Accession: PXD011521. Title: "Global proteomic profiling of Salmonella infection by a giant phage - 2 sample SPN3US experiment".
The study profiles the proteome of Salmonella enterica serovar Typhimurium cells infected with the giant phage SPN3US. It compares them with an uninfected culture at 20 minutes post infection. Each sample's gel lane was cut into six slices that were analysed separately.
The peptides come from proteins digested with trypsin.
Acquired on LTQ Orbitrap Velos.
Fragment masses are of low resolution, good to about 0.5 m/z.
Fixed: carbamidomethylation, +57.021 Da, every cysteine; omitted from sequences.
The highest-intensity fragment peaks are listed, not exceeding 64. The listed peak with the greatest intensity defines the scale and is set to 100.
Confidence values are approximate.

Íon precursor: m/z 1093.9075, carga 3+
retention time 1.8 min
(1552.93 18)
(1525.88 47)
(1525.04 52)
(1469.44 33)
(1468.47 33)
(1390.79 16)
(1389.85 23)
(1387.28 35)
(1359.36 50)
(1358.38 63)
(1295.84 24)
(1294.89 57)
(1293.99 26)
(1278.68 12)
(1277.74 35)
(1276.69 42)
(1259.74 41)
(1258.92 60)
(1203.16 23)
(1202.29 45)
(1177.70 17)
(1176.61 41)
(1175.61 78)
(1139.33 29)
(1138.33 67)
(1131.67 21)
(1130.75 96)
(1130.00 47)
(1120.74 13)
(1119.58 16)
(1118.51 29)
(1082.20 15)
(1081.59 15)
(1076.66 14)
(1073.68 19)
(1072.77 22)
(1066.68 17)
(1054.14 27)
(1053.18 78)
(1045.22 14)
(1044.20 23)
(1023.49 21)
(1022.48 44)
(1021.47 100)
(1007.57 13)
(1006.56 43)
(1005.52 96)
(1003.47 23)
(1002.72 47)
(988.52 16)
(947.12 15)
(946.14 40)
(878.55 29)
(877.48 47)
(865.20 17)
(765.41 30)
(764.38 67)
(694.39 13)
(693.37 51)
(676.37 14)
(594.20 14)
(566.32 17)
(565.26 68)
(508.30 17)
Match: ILDAHM(ox)QPVPPGVAGDLYLTGIQLAQGYLGR
Confidence in the match: 55%
Other possibilities: ILDAH(ox)MQPVPPGVAGDLYLTGIQLAQGYLGR - 30%; ILDAHMQP(ox)VPPGVAGDLYLTGIQLAQGYLGR - 10%
The peaks do not settle the modification site.
Peak annotations, assuming the first: [(508.30, "y_4"), (565.26, "y_5"), (566.32, "y_5 isotope"), (676.37, "y_6-NH3"), (693.37, "y_6"), (694.39, "y_6 isotope"), (764.38, "y_7"), (765.41, "y_7 isotope"), (877.48, "y_8"), (878.55, "y_8 isotope"), (946.14, "b_18(2+)"), (988.52, "y_9-NH3"), (1002.72, "b_19(2+)"), (1005.52, "y_9"), (1006.56, "y_9 isotope"), (1021.47, "b_9"), (1022.48, "b_9 isotope"), (1044.20, "b_20-H2O(2+)"), (1053.18, "b_20(2+)"), (1072.77, "b_21-H2O(2+) or y_21-H2O(2+)"), (1081.59, "y_21(2+) or b_21(2+)"), (1118.51, "b_10 or y_10"), (1130.00, "y_22(2+)"), (1138.33, "b_22(2+)"), (1175.61, "y_11"), (1176.61, "y_11 isotope"), (1202.29, "b_23(2+)"), (1258.92, "b_24(2+)"), (1276.69, "y_12"), (1277.74, "y_12 isotope"), (1293.99, "b_25(2+)"), (1358.38, "b_26(2+)"), (1389.85, "y_13"), (1390.79, "y_13 isotope"), (1468.47, "b_28(2+)"), (1525.04, "b_29(2+)"), (1552.93, "y_14")]